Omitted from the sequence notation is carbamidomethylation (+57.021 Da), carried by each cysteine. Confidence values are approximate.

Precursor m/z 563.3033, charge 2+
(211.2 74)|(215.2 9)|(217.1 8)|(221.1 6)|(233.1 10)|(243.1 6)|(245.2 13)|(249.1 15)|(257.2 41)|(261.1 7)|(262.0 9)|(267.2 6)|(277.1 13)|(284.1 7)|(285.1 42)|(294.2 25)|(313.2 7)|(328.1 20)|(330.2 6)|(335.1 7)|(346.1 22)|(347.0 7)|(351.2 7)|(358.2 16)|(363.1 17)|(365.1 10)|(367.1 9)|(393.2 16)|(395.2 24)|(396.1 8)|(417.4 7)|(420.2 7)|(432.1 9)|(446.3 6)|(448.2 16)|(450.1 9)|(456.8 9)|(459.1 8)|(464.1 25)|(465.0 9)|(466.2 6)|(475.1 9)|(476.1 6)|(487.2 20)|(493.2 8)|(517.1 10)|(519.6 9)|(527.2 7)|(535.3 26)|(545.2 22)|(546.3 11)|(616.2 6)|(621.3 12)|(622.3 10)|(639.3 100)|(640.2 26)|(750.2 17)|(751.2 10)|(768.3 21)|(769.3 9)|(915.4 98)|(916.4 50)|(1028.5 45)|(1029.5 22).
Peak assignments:
ion	m/z
b2	211.2
y2-NH3	277.1
y2	294.2
a3	330.2
b3	358.2
y3	395.2
y3 M+1	396.1
a4	459.1
b4	487.2
y5-H2O	621.3
y5	639.3
y5 M+1	640.2
y6	768.3
y6 M+1	769.3
y7	915.4
y7 M+1	916.4
y8	1028.5
y8 M+1	1029.5
Peptide: PLFEPFTFK (confidence 99%)
Calculated monoisotopic mass: 1124.5906 Da
Mass error: +1.3 ppm
Matched intensity: 51%
Bonds covered: 6 of 8
Protein: Probable NADH-dependent flavin oxidoreductase YqiG (yqiG, P54524)
Protein positions: 7-15
Measured neutral mass: 1124.592 Da
Order not fixed by the main ion series: P5-F6, F8-K9

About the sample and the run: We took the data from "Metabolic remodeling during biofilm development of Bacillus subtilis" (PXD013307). Species sampled: Bacillus subtilis subsp. subtilis NCIB 3610 = ATCC 6051 = DSM 10. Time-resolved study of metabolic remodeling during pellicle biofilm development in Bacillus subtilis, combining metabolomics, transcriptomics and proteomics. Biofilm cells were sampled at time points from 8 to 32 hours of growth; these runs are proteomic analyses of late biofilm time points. The sample: strain: NCIB 3610; material: pellicle biofilm cells; time: 32 h. Digestion of the proteins employed trypsin. The spectra were recorded with HCD fragmentation. Fragment masses are of low resolution, good to about 0.5 m/z.